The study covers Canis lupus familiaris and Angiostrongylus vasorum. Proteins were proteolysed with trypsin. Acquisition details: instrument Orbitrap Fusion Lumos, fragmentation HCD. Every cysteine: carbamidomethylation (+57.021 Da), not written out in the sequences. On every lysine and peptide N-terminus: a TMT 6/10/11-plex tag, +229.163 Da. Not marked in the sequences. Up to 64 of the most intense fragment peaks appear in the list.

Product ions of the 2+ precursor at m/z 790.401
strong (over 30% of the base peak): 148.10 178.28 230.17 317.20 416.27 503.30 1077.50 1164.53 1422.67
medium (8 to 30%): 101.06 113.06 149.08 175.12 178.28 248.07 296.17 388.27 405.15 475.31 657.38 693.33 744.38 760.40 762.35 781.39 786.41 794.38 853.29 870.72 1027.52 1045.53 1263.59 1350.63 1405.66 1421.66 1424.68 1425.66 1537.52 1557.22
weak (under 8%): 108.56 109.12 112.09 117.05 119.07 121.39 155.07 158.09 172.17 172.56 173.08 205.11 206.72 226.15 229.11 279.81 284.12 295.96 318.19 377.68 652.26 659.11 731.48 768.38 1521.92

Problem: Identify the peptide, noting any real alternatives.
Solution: SVSPGETASISCR 99%

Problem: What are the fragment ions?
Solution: {"immonium R-NH3": 112.09, "y1-NH3": 158.09, "y1": 175.12, "tag ion": 230.17, "internal PGE": 284.12, "b1": 317.20, "a2": 388.27, "y3-NH3": 405.15, "b2": 416.27, "a3": 475.31, "b3": 503.30, "b5": 657.38, "y6": 693.33, "p-H2O²⁺": 781.39, "b6": 786.41, "y7": 794.38, "b9-H2O": 1027.52, "b9": 1045.53, "y10": 1077.50, "y11": 1164.53, "y12": 1263.59}

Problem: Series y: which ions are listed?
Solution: y1, y6, y7, y10, y11 and y12.